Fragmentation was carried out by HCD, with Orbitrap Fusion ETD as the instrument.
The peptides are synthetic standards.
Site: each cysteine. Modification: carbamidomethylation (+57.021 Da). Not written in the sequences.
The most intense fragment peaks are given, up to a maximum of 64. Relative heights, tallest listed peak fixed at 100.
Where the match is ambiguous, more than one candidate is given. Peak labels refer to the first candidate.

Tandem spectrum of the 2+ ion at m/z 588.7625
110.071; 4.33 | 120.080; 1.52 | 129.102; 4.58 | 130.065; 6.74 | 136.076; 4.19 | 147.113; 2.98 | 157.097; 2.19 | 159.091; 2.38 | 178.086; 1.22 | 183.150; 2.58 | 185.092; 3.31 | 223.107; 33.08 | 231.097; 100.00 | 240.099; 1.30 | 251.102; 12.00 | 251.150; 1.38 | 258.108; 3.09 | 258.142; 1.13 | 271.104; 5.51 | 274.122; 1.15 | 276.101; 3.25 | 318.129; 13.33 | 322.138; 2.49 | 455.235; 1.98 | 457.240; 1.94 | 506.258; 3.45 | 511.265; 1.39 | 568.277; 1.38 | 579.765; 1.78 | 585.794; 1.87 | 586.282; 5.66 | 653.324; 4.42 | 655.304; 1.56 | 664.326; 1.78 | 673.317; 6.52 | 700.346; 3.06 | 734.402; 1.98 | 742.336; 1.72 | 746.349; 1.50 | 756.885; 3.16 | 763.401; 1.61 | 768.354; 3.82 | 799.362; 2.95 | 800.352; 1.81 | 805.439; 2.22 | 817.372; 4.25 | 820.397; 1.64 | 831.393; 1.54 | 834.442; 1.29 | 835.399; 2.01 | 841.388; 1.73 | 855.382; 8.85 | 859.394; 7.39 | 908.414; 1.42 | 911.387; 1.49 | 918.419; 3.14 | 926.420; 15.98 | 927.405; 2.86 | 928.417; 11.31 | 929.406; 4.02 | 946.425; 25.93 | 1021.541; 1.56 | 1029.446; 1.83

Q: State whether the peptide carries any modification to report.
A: No, nothing to report.

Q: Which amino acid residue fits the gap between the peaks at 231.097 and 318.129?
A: Delta = 87.032; match: serine (S) (residue mass 87.032).

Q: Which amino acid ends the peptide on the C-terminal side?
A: D, that is, aspartate.

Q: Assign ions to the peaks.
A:
mz,ion
157.097,internal SP-CO
159.091,imm. W
185.092,internal SP
231.097,y2
240.099,internal QE-H2O
258.108,internal QE
274.122,internal SW
318.129,y3
457.240,b4
568.277,b5-H2O
586.282,b5
655.304,b6-H2O
673.317,b6
831.393,a7
841.388,b7-H2O
859.394,b7
918.419,a8
928.417,b8-H2O
929.406,b8-NH3
946.425,b8

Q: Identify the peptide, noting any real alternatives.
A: KQEAESWSPD - 99%

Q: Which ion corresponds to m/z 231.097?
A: m/z 231.097 corresponds to y2, i.e. the last 2 residues (PD), charge 1+.